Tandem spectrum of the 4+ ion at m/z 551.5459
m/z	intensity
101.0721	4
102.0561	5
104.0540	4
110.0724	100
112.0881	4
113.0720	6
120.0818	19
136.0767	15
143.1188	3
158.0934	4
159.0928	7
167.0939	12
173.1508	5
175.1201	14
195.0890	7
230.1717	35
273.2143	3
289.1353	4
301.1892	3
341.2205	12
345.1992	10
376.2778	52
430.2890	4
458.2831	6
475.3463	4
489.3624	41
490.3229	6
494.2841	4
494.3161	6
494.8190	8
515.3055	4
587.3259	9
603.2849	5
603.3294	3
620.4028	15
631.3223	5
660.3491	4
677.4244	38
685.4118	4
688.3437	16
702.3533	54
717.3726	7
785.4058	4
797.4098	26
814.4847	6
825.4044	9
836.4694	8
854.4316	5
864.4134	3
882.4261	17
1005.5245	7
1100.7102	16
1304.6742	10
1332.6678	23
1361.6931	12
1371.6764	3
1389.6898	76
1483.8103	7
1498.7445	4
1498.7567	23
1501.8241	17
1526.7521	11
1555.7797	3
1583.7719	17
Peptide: [+229.1629]-DIEDFRTPEGHGMLK[+229.1629] (near certain, 99%)
Chemical formula: C91[13C]8H157N23[15N]2O29S; Explained intensity: 72%; Source protein: GMP synthase [glutamine-hydrolyzing] (guaA, Q0KA43); Position in protein: 119-133; Organism: Cupriavidus necator; Order taken from the database: F5-R6, T7-E9
Assigned peaks:
102.0561  immonium E
104.0540  immonium M
110.0724  immonium H
112.0881  immonium R-NH3
120.0818  immonium F
167.0939  int GH-CO
195.0890  int GH
230.1717  tag ion
345.1992  b1
376.2778  y1
430.2890  a2
458.2831  b2
489.3624  y2
587.3259  b3
620.4028  y3
677.4244  y4
702.3533  b4
814.4847  y5
1005.5245  b6
1304.6742  a9
1332.6678  b9
1361.6931  a10
1371.6764  b10-H2O
1389.6898  b10
1483.8103  y11-H2O
1498.7567  a11
1501.8241  y11
1526.7521  b11
1555.7797  a12
1583.7719  b12

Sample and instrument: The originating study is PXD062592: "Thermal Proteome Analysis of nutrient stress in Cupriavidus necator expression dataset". Organism(s): Cupriavidus necator H16. The study examines how Cupriavidus necator H16 responds to nitrogen limitation, which induces PHA bioplastic production. Cells were grown 48 h in minimal gluconate medium with full or limited ammonium. They were compared by expression proteomics and by TMT-labelled thermal proteome profiling of intact cells across a heat gradient. Recorded for this sample: strain: H16; material: cells. The protein sample was treated with trypsin for digestion. The peptides were measured on Q Exactive. Where isotope peaks gave a fragment's charge, it was converted to its singly charged m/z.